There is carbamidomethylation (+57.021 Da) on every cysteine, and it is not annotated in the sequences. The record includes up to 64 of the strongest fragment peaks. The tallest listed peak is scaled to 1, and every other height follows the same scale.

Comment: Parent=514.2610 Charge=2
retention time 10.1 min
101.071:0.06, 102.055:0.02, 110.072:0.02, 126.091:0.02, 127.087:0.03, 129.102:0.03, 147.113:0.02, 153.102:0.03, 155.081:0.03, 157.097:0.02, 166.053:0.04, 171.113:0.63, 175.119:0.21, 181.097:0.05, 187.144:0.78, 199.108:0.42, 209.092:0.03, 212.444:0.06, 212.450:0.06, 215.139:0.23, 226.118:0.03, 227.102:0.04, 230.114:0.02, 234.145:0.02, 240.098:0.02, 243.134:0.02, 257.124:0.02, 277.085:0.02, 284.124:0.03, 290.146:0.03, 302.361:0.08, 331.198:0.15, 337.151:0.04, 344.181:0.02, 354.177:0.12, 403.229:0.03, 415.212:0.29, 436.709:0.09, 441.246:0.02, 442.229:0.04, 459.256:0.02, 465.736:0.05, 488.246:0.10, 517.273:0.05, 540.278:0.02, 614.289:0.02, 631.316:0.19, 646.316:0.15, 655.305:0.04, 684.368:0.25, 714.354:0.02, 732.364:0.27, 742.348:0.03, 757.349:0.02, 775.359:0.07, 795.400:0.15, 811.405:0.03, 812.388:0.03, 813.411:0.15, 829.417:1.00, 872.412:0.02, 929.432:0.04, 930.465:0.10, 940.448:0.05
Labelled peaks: {"a2": 171.11, "y1": 175.12, "b2-H2O": 181.10, "b2": 199.11, "y2": 290.15, "y3": 403.23, "y7 2+": 415.21, "y8 2+": 465.74, "y4": 517.27, "PTNNI internal": 540.28, "y5-NH3": 614.29, "y5": 631.32, "PTNNID internal": 655.31, "y6-H2O": 714.35, "y6": 732.36, "y7-H2O": 811.41, "y7-NH3": 812.39, "y7": 829.42, "y8": 930.47}
Shortlist: {"PTPTNNIDR": "99%"}
Modified residues: none | Monoisotopic mass: 1026.5094 Da | Error: -1.9 ppm | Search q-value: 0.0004 | Residues the ladder does not order: none

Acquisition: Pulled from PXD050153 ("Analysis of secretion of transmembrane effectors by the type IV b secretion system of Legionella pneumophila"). The sample derives from Legionella pneumophila. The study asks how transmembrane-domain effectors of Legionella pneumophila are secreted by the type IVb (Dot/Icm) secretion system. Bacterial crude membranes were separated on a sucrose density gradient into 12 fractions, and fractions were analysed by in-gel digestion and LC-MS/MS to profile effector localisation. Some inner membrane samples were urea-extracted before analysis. The digest was prepared with trypsin. The instrument in this experiment was Q Exactive; ions were fragmented by HCD.